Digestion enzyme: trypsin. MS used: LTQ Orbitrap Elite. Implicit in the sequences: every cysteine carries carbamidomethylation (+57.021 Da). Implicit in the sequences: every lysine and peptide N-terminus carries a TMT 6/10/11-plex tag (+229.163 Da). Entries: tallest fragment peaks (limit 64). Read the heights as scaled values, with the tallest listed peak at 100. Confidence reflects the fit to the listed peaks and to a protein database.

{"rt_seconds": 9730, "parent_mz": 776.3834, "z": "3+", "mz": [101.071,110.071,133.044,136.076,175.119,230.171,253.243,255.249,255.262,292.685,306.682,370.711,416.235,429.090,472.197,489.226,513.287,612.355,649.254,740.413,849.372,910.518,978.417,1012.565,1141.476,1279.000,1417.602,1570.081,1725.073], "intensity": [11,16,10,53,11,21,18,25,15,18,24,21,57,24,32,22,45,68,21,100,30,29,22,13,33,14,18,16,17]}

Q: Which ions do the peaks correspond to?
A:
m/z 175.119: y1 +R
m/z 489.226: y4 +PGC
m/z 649.254: y5 +C
m/z 849.372: y7 +SL
m/z 978.417: y8 +E
m/z 1141.476: y9 +Y
m/z 416.235: b2 +AD
m/z 513.287: b3 +P
m/z 612.355: b4 +V
m/z 740.413: b5 +Q
m/z 910.518: b7 +VA
m/z 472.197: y4-NH3
m/z 101.071: Imm-Q
m/z 133.044: Imm-C(cam)
m/z 136.076: Imm-Y
m/z 230.171: whole tag

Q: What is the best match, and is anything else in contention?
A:
1. ADPVQVALYYESLCPGCR | almost certain

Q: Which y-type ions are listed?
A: y1, y4, y5, y7, y8 and y9.

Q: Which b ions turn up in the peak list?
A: b2, b3, b4, b5 and b7.

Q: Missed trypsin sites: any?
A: None.

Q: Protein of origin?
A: Gamma-interferon-inducible lysosomal thiol reductase (A0A3Q2FJI5), residues 61 to 78.